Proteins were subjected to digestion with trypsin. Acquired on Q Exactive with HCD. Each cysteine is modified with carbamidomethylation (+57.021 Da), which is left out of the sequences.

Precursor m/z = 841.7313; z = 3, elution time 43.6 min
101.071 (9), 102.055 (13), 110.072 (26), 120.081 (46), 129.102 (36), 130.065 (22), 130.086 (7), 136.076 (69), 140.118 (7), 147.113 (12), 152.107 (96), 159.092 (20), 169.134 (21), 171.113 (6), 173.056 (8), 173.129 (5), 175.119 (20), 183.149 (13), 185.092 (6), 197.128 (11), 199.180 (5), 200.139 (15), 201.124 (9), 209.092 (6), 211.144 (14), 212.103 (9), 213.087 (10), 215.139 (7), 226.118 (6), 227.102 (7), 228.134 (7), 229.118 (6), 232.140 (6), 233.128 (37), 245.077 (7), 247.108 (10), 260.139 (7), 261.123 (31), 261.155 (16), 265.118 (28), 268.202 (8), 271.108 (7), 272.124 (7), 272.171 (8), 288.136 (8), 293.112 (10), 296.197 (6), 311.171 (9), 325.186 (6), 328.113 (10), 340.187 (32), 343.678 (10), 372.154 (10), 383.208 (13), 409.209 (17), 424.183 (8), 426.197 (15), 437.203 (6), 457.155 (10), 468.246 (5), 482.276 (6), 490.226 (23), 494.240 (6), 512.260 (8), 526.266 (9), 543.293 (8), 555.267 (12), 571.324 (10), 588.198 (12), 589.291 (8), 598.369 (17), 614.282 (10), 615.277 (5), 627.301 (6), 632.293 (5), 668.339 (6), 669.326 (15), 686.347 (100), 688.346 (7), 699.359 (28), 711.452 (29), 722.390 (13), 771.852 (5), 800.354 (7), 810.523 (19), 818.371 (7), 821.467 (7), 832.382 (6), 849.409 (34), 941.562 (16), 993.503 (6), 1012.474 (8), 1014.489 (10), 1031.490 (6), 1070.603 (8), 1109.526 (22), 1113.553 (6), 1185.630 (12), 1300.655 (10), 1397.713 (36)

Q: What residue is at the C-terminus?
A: K (lysine).

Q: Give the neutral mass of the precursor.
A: Computed: 2522.172 Da. Method: (m/z − 1.00728) × 3.

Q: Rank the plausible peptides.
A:
1. EYPLEWK[+68.0262]VGDEPYYPVNDNK (high, 99%)

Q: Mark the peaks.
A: a(1) = 102.055 | y(1)-18 = 129.102 | y(1)-17 = 130.086 | imm. Y = 136.076 | y(1) = 147.113 | imm. W = 159.092 | y(2) = 261.155 | a(2) = 265.118 | int VGD = 272.124 | b(2) = 293.112 | int PVN = 311.171 | int PLE = 340.187 | y(6)^2 = 343.678 | b(3)-18 = 372.154 | int PYY = 424.183 | int PVND = 426.197 | int K[+68.0262]VGD = 468.246 | int WK[+68.0262]V = 482.276 | y(4) = 490.226 | int PLEW = 526.266 | y(9)^2 = 555.267 | y(5) = 589.291 | b(5)-18 = 614.282 | b(5) = 632.293 | y(6)-18 = 668.339 | y(6)-17 = 669.326 | y(6) = 686.347 | int PLEWK[+68.0262] = 722.390 | b(6)-18 = 800.354 | b(6) = 818.371 | y(7)-17 = 832.382 | y(7) = 849.409 | y(8) = 1012.474 | b(7) = 1014.489 | y(9) = 1109.526 | b(8) = 1113.553

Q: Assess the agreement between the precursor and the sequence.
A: The deviation from the calculated m/z of 841.7287 is +3.1 ppm.

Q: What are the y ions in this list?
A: y1, y2, y4, y5, y6, y7, y8 and y9.

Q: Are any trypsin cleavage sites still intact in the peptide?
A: The peptide contains none.

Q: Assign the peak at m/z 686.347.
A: The ion y(6) gives the peak at m/z 686.347; it corresponds to the last 6 residues (PVNDNK), charge 1+.